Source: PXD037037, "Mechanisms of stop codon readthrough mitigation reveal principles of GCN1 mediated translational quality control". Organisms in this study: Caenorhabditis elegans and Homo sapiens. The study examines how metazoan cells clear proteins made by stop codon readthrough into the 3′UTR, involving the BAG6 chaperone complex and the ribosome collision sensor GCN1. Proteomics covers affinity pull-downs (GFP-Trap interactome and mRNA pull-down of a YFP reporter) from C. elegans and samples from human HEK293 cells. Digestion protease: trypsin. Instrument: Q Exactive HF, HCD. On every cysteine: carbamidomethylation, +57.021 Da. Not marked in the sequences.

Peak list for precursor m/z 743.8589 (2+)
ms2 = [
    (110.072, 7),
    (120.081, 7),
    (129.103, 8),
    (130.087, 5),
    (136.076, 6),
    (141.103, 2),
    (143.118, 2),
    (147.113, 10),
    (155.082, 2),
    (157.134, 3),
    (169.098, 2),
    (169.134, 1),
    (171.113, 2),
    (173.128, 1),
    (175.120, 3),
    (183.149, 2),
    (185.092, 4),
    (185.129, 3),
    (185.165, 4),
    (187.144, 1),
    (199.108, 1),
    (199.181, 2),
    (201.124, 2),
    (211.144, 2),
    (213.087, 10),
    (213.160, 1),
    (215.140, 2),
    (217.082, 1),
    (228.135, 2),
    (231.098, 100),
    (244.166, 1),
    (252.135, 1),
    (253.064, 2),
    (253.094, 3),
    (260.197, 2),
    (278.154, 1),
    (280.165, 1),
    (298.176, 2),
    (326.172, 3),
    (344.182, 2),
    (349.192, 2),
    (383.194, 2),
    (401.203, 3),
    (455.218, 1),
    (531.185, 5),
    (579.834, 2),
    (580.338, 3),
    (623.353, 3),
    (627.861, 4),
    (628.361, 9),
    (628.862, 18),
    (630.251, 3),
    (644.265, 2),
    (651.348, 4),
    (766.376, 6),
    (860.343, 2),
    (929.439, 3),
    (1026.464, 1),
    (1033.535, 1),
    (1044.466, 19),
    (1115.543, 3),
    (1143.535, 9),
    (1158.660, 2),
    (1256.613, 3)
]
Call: ALSELHDYDVIPD
Certainty: 0.99
Modified residues: none
Monoisotopic mass: 1485.6987 Da
Mass error: +3.0 ppm
Intensity explained: 65%
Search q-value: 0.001
Observed mass: 1485.703 Da
Peak assignments:
Imm-H 110.072
Imm-Y 136.076
a2 157.134
int. LS-CO 173.128
int. IP-CO 183.149
b2 185.129
int. VI-CO 185.165
int. LS 201.124
int. IP 211.144
y2-H2O 213.087
int. VI 213.160
int. SE 217.082
y2 231.098
a3 244.166
int. HD 253.094
y3-H2O 326.172
y3 344.182
b4-H2O 383.194
b4 401.203
int. HDYD 531.185
a6 623.353
b6 651.348
b7 766.376
b8 929.439
b9-H2O 1026.464
b9 1044.466
a10 1115.543
b10 1143.535
b11 1256.613